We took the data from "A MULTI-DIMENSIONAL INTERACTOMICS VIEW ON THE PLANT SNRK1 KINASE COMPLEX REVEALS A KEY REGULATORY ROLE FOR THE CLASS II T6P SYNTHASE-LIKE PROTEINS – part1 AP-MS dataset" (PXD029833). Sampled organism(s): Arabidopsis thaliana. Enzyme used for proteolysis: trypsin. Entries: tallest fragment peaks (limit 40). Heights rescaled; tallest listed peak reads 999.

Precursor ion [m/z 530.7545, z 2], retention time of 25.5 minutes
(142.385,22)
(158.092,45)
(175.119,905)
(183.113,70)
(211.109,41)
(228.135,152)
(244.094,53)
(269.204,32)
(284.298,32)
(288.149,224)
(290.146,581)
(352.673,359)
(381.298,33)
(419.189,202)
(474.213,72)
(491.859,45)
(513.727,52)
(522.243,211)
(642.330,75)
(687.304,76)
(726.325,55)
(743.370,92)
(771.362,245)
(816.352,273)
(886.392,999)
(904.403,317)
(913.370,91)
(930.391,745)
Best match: INEEREDR [0.99]
Monoisotopic mass: 1059.4945 Da
Precursor error: -0.1 ppm
Share of listed intensity explained: 86%
Organism: Arabidopsis thaliana
Peaks accounted for: 175.119 y1, 290.146 y2, 419.189 y3, 288.149 y4++, 352.673 y5++, 474.213 y7++, 228.135 b2, 771.362 b6, 886.392 b7, 158.092 y1-NH3, 687.304 y5-NH3, 816.352 y6-NH3, 930.391 y7-NH3, 211.109 b2-NH3, 743.370 a6, 522.243 p-NH3++, 244.094 NE internal